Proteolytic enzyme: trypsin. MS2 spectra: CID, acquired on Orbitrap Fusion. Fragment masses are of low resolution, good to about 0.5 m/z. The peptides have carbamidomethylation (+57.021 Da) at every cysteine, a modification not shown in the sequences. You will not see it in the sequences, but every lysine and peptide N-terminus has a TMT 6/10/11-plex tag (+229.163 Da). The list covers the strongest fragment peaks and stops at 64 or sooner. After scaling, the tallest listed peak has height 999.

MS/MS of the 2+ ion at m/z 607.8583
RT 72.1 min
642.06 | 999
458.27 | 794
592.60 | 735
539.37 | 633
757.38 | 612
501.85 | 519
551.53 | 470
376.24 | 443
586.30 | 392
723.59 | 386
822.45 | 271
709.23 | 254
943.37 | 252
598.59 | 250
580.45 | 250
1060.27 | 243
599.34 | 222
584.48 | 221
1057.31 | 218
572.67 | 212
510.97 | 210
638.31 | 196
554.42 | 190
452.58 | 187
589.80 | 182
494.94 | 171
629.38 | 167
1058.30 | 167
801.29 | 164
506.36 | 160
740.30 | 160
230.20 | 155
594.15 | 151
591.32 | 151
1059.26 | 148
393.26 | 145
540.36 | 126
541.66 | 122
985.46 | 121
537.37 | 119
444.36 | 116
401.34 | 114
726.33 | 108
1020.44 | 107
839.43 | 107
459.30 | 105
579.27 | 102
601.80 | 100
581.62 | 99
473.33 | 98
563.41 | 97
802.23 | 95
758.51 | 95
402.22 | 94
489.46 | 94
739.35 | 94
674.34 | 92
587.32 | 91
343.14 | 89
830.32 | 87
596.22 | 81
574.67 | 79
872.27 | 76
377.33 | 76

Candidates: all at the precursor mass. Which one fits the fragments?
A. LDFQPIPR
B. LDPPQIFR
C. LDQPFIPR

Option C.

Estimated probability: 95%
Fragment matches: y5 (629.38), y6 (757.38), y7 (872.27), b1 (343.14), b2 (458.27), b3 (586.30), b5 (830.32), b6 (943.37), b2 M+1 (459.30), b3 M+1 (587.32), y6 M+1 (758.51)